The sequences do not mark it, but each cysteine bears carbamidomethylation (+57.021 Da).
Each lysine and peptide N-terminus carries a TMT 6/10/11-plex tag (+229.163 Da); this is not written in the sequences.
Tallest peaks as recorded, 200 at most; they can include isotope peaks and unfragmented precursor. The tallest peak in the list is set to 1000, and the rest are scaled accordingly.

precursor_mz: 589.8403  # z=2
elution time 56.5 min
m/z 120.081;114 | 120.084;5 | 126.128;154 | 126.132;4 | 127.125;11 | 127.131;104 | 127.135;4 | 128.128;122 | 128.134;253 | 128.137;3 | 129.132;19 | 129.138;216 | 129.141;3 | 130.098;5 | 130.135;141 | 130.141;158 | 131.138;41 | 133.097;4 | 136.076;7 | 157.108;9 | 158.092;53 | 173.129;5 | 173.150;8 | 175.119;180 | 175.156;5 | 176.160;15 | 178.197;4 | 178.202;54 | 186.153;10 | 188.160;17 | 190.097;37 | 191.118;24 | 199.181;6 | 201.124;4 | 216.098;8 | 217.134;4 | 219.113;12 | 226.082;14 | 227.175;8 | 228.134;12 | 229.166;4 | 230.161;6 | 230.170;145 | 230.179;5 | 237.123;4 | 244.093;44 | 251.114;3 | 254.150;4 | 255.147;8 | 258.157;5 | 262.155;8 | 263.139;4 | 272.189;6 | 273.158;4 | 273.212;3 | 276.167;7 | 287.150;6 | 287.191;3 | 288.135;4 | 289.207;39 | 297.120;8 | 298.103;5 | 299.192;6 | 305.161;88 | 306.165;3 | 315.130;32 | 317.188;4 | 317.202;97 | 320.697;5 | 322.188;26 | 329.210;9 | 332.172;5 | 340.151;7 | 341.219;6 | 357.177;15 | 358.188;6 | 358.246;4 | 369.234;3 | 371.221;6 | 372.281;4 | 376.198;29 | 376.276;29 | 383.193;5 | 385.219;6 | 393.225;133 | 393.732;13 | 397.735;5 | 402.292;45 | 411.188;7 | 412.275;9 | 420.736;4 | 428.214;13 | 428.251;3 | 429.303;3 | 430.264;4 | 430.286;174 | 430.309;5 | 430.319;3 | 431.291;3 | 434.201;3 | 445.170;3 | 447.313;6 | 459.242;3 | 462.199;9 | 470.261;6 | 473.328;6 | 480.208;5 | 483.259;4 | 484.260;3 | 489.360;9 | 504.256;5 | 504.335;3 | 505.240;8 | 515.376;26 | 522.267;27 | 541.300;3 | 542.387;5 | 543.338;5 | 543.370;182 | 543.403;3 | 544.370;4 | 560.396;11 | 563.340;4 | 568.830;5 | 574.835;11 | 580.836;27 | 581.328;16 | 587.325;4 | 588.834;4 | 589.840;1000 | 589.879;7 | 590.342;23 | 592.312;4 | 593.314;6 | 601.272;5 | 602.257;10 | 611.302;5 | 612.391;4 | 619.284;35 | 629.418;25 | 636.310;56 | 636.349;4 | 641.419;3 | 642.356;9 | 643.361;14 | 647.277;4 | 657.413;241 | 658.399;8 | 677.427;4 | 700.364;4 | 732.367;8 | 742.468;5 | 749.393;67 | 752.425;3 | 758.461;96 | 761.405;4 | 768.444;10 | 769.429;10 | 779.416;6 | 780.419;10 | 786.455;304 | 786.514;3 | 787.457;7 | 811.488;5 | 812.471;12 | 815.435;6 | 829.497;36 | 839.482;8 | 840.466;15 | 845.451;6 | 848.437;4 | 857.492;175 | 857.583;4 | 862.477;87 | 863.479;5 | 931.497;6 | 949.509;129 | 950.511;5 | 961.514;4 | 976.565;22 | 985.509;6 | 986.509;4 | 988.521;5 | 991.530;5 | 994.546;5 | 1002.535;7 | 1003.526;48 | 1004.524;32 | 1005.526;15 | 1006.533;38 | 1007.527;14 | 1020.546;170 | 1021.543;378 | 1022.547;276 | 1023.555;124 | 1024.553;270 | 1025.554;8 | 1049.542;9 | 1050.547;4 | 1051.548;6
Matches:
1. SLINEAFR (0.99)
PTMs: only the fixed ones | Error: +0.2 ppm | Explained intensity: 69% | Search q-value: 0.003 | Species: Mus musculus | Specificity: one end was not made by the enzyme | Stretches of unproven order: none
Fragment assignments: 175.119 (y1); 322.188 (y2); 393.225 (y3); 522.267 (y4); 636.310 (y5); 749.393 (y6); 862.477 (y7); 317.202 (b1); 430.286 (b2); 543.370 (b3); 657.413 (b4); 786.455 (b5); 857.492 (b6); 157.108 (y1-H2O); 158.092 (y1-NH3); 305.161 (y2-NH3); 376.198 (y3-NH3); 504.256 (y4-H2O); 505.240 (y4-NH3); 619.284 (y5-NH3); 732.367 (y6-NH3); 845.451 (y7-NH3); 412.275 (b2-H2O); 768.444 (b5-H2O); 769.429 (b5-NH3); 839.482 (b6-H2O); 840.466 (b6-NH3); 289.207 (a1); 402.292 (a2); 515.376 (a3); 629.418 (a4); 758.461 (a5); 829.497 (a6); 580.836 (precursor-H2O^2); 581.328 (precursor-NH3^2); 589.840 (precursor^2); 191.118 (int AF-CO); 199.181 (int LI-CO); 216.098 (int NE-CO); 219.113 (int AF); 226.082 (int NE-H2O); 227.175 (int LI); 228.134 (int IN); 244.093 (int NE); 297.120 (int NEA-H2O); 315.130 (int NEA); 341.219 (int LIN); 357.177 (int INE); 428.214 (int INEA); 462.199 (int NEAF); 470.261 (int LINE); 120.081 (immonium F); 230.170 (cleaved tag); 126.128 (reporter ion); 126.132 (reporter ion); 127.125 (reporter ion); 127.131 (reporter ion); 127.135 (reporter ion); 128.128 (reporter ion); 128.134 (reporter ion); 128.137 (reporter ion); 129.132 (reporter ion); 129.138 (reporter ion); 129.141 (reporter ion); 130.135 (reporter ion); 130.141 (reporter ion); 131.138 (reporter ion); 306.165 (y2-NH3 isotope); 431.291 (b2 isotope); 544.370 (b3 isotope); 590.342 (precursor^2 isotope); 787.457 (b5 isotope); 863.479 (y7 isotope)

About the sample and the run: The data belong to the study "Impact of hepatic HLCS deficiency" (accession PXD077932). Sample species: Mus musculus. Recorded for this sample: run type: fraction series; material: liver; genotype: Hlcs floxed; time: 24 h fasted; tmt mix: eGFP-injected control and iCre-injected Hlcs liver knockout; fraction: 7. Protease for the digest: trypsin. Spectra were acquired by HCD fragmentation; the instrument was Orbitrap Fusion Lumos.